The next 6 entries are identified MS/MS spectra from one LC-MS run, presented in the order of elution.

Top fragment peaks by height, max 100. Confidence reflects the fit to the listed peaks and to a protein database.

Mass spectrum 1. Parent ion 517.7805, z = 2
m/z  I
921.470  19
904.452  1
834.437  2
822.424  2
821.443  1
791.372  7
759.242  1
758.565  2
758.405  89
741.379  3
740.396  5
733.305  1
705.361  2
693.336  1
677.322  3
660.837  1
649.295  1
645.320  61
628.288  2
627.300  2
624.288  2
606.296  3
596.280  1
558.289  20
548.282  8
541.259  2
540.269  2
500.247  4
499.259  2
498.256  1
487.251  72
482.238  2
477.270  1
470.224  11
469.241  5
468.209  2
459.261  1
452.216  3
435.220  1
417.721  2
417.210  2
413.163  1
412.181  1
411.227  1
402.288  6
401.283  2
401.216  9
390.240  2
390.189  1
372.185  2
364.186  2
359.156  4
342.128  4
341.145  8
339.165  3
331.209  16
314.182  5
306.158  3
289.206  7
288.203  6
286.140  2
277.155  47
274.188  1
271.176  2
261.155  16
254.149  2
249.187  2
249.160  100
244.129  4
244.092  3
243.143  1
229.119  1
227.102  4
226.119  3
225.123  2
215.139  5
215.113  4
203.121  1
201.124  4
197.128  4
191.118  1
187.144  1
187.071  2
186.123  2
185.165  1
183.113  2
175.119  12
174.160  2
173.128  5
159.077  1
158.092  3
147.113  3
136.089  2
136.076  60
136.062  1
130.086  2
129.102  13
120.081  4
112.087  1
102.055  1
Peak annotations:
| m/z | ion |
|---|---|
| 147.113 | y1 +K |
| 261.155 | y2 +N |
| 487.251 | y4 +PE |
| 244.129 | y4^2 |
| 558.289 | y5 +A |
| 645.320 | y6 +S |
| 758.405 | y7 +L |
| 921.470 | y8 +Y |
| 277.155 | b2 +LY |
| 390.240 | b3 +L |
| 477.270 | b4 +S |
| 129.102 | y1-H2O |
| 130.086 | y1-NH3 |
| 243.143 | y2-H2O |
| 372.185 | y3-H2O |
| 469.241 | y4-H2O |
| 470.224 | y4-NH3 |
| 541.259 | y5-NH3 |
| 628.288 | y6-NH3 |
| 740.396 | y7-H2O |
| 741.379 | y7-NH3 |
| 459.261 | b4-H2O |
| 249.160 | a2 |
| 159.077 | internal SA |
| 173.128 | internal LS-CO |
| 183.113 | internal LS-H2O |
| 201.124 | internal LS |
| 227.102 | internal PE |
| 244.092 | internal EN |
| 341.145 | internal PEN |
| 364.186 | internal YLS |
| 412.181 | internal APEN |
| 102.055 | immonium E |
| 136.076 | immonium Y |
Proposed peptides:
1) LYLSAPENK, 99%
Mods: none; Mass error: +2.0 ppm; Precursor neutral mass: 1033.546 Da; Residues the ladder does not order: P6-E7

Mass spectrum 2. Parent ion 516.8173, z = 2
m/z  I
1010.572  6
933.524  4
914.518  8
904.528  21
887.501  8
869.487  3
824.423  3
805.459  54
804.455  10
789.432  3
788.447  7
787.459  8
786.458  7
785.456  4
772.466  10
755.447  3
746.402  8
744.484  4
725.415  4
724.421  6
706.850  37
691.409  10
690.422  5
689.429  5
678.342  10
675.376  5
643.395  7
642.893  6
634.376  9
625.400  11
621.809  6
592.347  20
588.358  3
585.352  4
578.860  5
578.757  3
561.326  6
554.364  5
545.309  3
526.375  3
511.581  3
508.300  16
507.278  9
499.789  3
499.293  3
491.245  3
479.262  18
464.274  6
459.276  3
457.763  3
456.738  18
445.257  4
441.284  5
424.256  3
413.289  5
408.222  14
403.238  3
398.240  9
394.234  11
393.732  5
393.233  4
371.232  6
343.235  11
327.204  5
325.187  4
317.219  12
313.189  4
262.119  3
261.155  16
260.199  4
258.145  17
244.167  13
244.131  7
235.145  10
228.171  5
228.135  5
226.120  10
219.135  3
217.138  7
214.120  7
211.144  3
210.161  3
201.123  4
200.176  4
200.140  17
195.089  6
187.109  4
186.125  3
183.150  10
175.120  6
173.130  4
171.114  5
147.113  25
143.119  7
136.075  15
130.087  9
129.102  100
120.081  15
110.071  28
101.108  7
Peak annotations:
| m/z | ion |
|---|---|
| 147.113 | y1 +K |
| 261.155 | y2 +N |
| 408.222 | y3 +F |
| 479.262 | y4 +A |
| 592.347 | y5 +L |
| 691.409 | y6 +V |
| 805.459 | y7 +N |
| 403.238 | y7^2 |
| 904.528 | y8 +V |
| 228.171 | b2 +KV |
| 441.284 | b4 +NV |
| 554.364 | b5 +L |
| 625.400 | b6 +A |
| 772.466 | b7 +F |
| 129.102 | y1-H2O |
| 130.087 | y1-NH3 |
| 244.131 | y2-NH3 |
| 887.501 | y8-NH3 |
| 210.161 | b2-H2O |
| 211.144 | b2-NH3 |
| 325.187 | b3-NH3 |
| 424.256 | b4-NH3 |
| 755.447 | b7-NH3 |
| 869.487 | b8-NH3 |
| 101.108 | a1 |
| 200.176 | a2 |
| 413.289 | a4 |
| 526.375 | a5 |
| 508.300 | prec-NH3^2 |
| 313.189 | internal VNV |
| 327.204 | internal NVL |
| 398.240 | internal NVLA |
| 120.081 | immonium F |
Proposed peptides:
1) KVNVLAFNK, 99%
Mods: none; Mass error: +7.0 ppm; Precursor neutral mass: 1031.620 Da; Residues the ladder does not order: none

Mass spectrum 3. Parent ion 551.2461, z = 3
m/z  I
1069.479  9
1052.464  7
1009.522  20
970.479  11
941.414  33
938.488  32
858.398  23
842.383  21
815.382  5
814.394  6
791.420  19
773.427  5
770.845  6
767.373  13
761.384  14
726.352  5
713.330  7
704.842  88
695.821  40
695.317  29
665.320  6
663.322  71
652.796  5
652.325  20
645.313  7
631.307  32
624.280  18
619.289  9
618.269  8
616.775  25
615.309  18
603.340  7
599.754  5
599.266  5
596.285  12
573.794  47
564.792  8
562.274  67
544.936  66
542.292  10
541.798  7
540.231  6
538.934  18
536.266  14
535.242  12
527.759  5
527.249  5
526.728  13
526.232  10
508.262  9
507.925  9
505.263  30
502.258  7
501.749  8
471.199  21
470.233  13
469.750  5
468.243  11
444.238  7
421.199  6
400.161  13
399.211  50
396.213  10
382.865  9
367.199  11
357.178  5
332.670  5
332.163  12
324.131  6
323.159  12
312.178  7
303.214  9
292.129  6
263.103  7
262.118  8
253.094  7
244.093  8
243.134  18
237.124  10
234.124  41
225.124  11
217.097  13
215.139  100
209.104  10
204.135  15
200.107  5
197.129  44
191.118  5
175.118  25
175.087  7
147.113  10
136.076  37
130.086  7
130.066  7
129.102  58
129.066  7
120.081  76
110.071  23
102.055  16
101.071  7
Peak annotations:
| m/z | ion |
|---|---|
| 147.113 | y1 +K |
| 303.214 | y2 +R |
| 767.373 | y6 |
| 941.414 | y7 +C[+71.0371] |
| 1069.479 | y8 +Q |
| 535.242 | y8^2 |
| 616.775 | y9^2 +Y |
| 262.118 | b2 +NF |
| 129.102 | y1-H2O |
| 130.086 | y1-NH3 |
| 1052.464 | y8-NH3 |
| 526.232 | y8-H2O^2 |
| 526.728 | y8-NH3^2 |
| 234.124 | a2 |
| 101.071 | immonium Q |
| 120.081 | immonium F |
| 136.076 | immonium Y |
Proposed peptides:
1) NFSAYQC[+71.0371]DFSDRK, 90%
Precursor neutral mass: 1650.716 Da
Another precursor seems to contribute: ELFDHAFKTYSHR, charge 3, m/z 550.94; its peaks: y1 175.118, b2 243.134, y2 312.178, y3 399.211, y4 562.274, y5 663.322, b6 713.330, y6 791.420, y7 938.488, y8 1009.522

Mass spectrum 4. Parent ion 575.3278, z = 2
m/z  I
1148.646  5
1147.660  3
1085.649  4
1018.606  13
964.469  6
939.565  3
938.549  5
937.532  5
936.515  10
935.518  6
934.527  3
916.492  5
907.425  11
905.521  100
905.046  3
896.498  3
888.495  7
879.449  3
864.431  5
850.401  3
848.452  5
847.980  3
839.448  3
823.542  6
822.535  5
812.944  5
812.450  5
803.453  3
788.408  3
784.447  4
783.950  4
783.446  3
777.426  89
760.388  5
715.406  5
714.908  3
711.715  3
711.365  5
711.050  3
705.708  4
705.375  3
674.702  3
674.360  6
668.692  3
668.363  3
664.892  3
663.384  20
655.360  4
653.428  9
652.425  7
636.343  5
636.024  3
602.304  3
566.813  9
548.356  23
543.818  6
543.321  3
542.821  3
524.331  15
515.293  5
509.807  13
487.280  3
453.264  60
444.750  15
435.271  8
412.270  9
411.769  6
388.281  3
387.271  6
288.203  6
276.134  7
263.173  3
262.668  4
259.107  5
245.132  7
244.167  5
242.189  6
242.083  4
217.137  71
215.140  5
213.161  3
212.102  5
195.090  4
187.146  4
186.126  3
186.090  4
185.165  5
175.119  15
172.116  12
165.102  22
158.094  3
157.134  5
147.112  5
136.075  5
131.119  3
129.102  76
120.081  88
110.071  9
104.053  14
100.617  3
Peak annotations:
| m/z | ion |
|---|---|
| 175.119 | y1 +R |
| 288.203 | y2 +L |
| 435.271 | y3 +F |
| 548.356 | y4 +L |
| 663.384 | y5 +D |
| 777.426 | y6 +N |
| 905.521 | y7 +K |
| 453.264 | y7^2 |
| 1018.606 | y8 +I |
| 509.807 | y8^2 |
| 245.132 | b2 +MI |
| 158.094 | y1-NH3 |
| 888.495 | y7-NH3 |
| 444.750 | y7-NH3^2 |
| 217.137 | a2 |
| 566.813 | prec-NH3^2 |
| 242.189 | internal IK |
| 104.053 | immonium M |
| 120.081 | immonium F |
Proposed peptides:
1) MIKNDLFLR, 99%
Mods: none; Mass error: +3.0 ppm; Precursor neutral mass: 1148.641 Da; Residues the ladder does not order: none

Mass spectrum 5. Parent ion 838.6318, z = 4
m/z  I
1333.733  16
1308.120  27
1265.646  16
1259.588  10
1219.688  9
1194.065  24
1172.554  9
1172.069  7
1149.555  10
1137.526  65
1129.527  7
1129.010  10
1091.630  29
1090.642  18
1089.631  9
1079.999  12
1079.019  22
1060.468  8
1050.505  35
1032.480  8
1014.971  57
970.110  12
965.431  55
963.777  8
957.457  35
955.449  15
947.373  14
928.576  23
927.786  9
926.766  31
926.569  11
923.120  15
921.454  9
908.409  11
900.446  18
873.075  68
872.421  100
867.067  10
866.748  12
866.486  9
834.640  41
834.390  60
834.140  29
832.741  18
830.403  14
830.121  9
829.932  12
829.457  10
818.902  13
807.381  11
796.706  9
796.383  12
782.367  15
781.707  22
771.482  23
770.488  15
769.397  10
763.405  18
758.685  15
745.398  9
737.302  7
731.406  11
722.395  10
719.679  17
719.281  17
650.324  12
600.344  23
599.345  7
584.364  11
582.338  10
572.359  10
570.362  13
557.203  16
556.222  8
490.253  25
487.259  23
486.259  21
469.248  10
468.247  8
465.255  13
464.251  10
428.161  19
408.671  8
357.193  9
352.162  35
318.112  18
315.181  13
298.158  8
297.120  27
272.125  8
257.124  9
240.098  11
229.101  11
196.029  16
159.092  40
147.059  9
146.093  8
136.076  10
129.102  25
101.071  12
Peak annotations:
| m/z | ion |
|---|---|
| 769.397 | y6 |
| 955.449 | y8 +GE |
| 818.902 | y14^2 |
| 900.446 | y15^2 +Y |
| 957.457 | y16^2 +N |
| 1050.505 | y17^2 +W |
| 1137.526 | y18^2 +C[+71.0371] |
| 758.685 | y18^3 |
| 1194.065 | y19^2 +I |
| 796.383 | y19^3 |
| 1259.588 | y20^2 +M |
| 1308.120 | y21^2 +P |
| 872.421 | y21^3 |
| 926.766 | y22^3 +Y |
| 1032.480 | y25^3 +GME |
| 257.124 | b2 +QQ |
| 737.302 | b6 |
| 129.102 | y1-H2O |
| 1129.010 | y18-NH3^2 |
| 240.098 | b2-NH3 |
| 297.120 | b3-NH3 |
| 428.161 | b4-NH3 |
| 556.222 | b5-H2O |
| 557.203 | b5-NH3 |
| 719.281 | b6-H2O |
| 947.373 | b8-H2O |
| 1060.468 | b9-H2O |
| 101.071 | a1 |
| 834.140 | prec-H2O^4 |
| 318.112 | internal GME |
| 136.076 | immonium Y |
| 159.092 | immonium W |
| 834.390 | prec-H2O^4+i |
| 834.640 | prec-H2O^4+2i |
Proposed peptides:
1) QQGMEYPMIC[+71.0371]WNYGRPNEKGEYSDRTK, 90%
Precursor neutral mass: 3350.498 Da

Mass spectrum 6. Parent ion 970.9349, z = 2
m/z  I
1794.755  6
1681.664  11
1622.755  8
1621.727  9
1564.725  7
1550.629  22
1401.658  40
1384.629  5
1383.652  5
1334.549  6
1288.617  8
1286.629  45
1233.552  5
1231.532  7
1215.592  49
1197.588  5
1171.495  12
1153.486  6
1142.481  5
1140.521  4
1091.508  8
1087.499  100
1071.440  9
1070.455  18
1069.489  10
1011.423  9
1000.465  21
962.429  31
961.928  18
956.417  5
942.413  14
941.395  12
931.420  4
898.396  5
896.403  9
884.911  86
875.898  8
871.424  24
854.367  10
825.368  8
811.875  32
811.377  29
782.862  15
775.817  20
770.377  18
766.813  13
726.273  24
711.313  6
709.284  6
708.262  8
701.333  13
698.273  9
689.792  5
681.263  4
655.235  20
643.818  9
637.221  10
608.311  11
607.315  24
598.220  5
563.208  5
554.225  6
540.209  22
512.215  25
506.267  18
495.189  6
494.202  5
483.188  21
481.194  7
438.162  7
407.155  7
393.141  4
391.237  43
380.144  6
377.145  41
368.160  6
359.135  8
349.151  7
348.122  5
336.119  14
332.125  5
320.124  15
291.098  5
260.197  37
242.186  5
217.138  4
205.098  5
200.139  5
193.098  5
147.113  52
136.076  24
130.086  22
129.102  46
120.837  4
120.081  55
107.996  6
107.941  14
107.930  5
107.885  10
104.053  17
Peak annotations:
| m/z | ion |
|---|---|
| 147.113 | y1 +K |
| 260.197 | y2 +L |
| 391.237 | y3 +M |
| 506.267 | y4 +D |
| 607.315 | y5 +T |
| 770.377 | y6 +Y |
| 871.424 | y7 +T |
| 1000.465 | y8 +E |
| 1087.499 | y9 +S |
| 1215.592 | y10 +K |
| 1286.629 | y11 +A |
| 643.818 | y11^2 |
| 1401.658 | y12 +D |
| 701.333 | y12^2 |
| 1564.725 | y13 +Y |
| 782.862 | y13^2 |
| 1621.727 | y14 +G |
| 811.377 | y14^2 |
| 884.911 | y15^2 +F |
| 942.413 | y16^2 +D |
| 320.124 | b3 +GDF |
| 377.145 | b4 +G |
| 540.209 | b5 +Y |
| 655.235 | b6 +D |
| 726.273 | b7 +A |
| 854.367 | b8 +K |
| 941.395 | b9 +S |
| 1171.495 | b11 +ET |
| 1334.549 | b12 +Y |
| 1550.629 | b14 +TD |
| 775.817 | b14^2 |
| 1681.664 | b15 +M |
| 1794.755 | b16 +L |
| 129.102 | y1-H2O |
| 130.086 | y1-NH3 |
| 242.186 | y2-H2O |
| 1069.489 | y9-H2O |
| 1197.588 | y10-H2O |
| 1383.652 | y12-H2O |
| 1384.629 | y12-NH3 |
| 875.898 | y15-H2O^2 |
| 359.135 | b4-H2O |
| 637.221 | b6-H2O |
| 708.262 | b7-H2O |
| 1153.486 | b11-H2O |
| 766.813 | b14-H2O^2 |
| 349.151 | a4 |
| 512.215 | a5 |
| 961.928 | prec-H2O^2 |
| 962.429 | prec-NH3^2 |
| 200.139 | internal AK |
| 205.098 | internal FG |
| 336.119 | internal GYD |
| 348.122 | internal TDM |
| 368.160 | internal FGY |
| 380.144 | internal YTD |
| 407.155 | internal GYDA |
| 481.194 | internal SETY |
| 483.188 | internal DFGY |
| 104.053 | immonium M |
| 120.081 | immonium F |
| 136.076 | immonium Y |
| 811.875 | y14^2+i |
Proposed peptides:
1) GDFGYDAKSETYTDMLK, 99%
Mods: none; Mass error: +2.2 ppm; Precursor neutral mass: 1939.855 Da; Residues the ladder does not order: none

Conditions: The study covers Cellulophaga lytica and Pseudosulfitobacter pseudonitzschiae. Conditions of this sample: material: cells from agar colonies; medium: RMAR agar (1.2% agar). Peptides were generated by digestion with trypsin. Fragmentation: HCD; instrument: Orbitrap Exploris 480.